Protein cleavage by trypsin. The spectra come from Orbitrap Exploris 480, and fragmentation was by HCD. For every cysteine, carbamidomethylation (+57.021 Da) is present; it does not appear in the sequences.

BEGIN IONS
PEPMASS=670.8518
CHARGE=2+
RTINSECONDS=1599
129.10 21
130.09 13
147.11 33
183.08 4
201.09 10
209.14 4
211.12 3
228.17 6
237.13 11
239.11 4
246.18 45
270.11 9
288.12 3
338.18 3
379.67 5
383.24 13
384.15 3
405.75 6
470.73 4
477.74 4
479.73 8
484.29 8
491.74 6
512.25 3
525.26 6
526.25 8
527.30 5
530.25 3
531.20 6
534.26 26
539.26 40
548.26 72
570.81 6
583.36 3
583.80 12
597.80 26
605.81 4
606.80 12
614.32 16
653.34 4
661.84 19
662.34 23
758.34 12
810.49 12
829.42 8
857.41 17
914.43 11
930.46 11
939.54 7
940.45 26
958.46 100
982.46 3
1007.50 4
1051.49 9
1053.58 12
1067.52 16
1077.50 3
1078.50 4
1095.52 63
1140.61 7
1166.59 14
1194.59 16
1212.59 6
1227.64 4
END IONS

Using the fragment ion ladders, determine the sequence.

For the precursor at m/z 670.8518 in charge state 2+, the neutral mass is 1339.689 Da.

y ladder as read from the C-terminus, with water plus a proton (19.018) as the base:
y1 147.11: +128.09 = K
y2 246.18: +99.07 = V
y3 383.24: +137.06 = H
y4 484.29: +101.05 = T
y5 583.36: +99.07 = V
y7 810.49: +227.13 = a gap, perhaps A + R, or L/I + N, or Q + V
y8 939.54: +129.05 = E
y9 1053.58: +114.04 = N
y10 1140.61: +87.03 = S
y11 1227.64: +87.03 = S
Going from the last y ion to the whole peptide (MH+): 113.06 = A with the terminal +42.01

In the b series, reading runs from the N-terminus and begins at a proton (1.007):
b2 201.09: +200.08 = a gap, perhaps A + E
b3 288.12: +87.03 = S
b5 531.20: +243.08 = a gap, perhaps D + Q, or E + N
b7 758.34: +227.14 = a gap, perhaps A + R, or L/I + N, or Q + V
b8 857.41: +99.07 = V
b9 958.46: +101.05 = T
b10 1095.52: +137.06 = H
b11 1194.59: +99.07 = V
From the final b ion to the full peptide (MH+, water subtracted): 128.10 = K

Reading, N- to C-terminus: [Acetyl]-ASSNE<gap 227.14>VTHVK (unresolved stretches are given as masses).

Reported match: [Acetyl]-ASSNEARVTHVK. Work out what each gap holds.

227.14 = AR (calculated 227.138)
Its calculated mass is 1339.684 Da, and the precursor gives 1339.689.

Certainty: firm, 99%
Fragment ions:
129.10: y1-H2O
130.09: y1-NH3
147.11: y1
183.08: b2-H2O
201.09: b2
209.14: int HV-CO
211.12: int TH-CO
228.17: y2-H2O
237.13: int HV
239.11: int TH
246.18: y2
270.11: b3-H2O
288.12: b3
338.18: int VTH
379.67: b7^2
383.24: y3
384.15: b4-H2O
405.75: y7^2
470.73: b9-H2O^2
479.73: b9^2
484.29: y4
527.30: y9^2
531.20: b5
539.26: b10-H2O^2
548.26: b10^2
570.81: y10^2
583.36: y5
597.80: b11^2
605.81: y11-NH3^2
614.32: y11^2
661.84: p-H2O^2
662.34: p-NH3^2
758.34: b7
810.49: y7
829.42: a8
857.41: b8
930.46: a9
939.54: y8
940.45: b9-H2O
958.46: b9
1053.58: y9
1067.52: a10
1077.50: b10-H2O
1078.50: b10-NH3
1095.52: b10
1140.61: y10
1166.59: a11
1194.59: b11
1227.64: y11